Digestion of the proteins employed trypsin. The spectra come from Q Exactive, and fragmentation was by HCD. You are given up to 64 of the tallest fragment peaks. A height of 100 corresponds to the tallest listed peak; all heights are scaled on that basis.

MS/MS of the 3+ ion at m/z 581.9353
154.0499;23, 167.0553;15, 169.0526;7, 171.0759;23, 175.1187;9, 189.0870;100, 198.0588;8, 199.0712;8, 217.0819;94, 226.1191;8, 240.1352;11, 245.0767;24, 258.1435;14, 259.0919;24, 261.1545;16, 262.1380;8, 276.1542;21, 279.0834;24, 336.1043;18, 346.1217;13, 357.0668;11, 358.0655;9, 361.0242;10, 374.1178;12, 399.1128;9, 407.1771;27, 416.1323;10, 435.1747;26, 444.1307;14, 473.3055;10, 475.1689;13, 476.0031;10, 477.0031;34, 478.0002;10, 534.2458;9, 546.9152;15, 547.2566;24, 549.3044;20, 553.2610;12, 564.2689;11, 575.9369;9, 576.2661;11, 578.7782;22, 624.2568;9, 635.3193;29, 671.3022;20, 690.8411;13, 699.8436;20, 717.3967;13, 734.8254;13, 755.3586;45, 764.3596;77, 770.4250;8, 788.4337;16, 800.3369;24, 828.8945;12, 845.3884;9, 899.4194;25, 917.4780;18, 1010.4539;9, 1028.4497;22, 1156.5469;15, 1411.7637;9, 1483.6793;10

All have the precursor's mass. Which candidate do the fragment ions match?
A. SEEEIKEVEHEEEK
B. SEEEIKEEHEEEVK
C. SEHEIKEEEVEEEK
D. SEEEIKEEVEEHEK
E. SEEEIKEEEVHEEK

The peptide is SEEEIKEVEHEEEK (A).

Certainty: 99%
Fragment matches: 276.1542 y2, 534.2458 y4, 671.3022 y5, 800.3369 y6, 899.4194 y7, 1028.4497 y8, 1156.5469 y9, 578.7782 y9^2, 635.3193 y10^2, 699.8436 y11^2, 764.3596 y12^2, 828.8945 y13^2, 217.0819 b2, 346.1217 b3, 475.1689 b4, 845.3884 b7, 734.8254 b12^2, 258.1435 y2-H2O, 1010.4539 y8-H2O, 690.8411 y11-H2O^2, 755.3586 y12-H2O^2, 199.0712 b2-H2O, 189.0870 a2, 575.9369 parent-H2O^3, 576.2661 parent-NH3^3, 259.0919 int. EE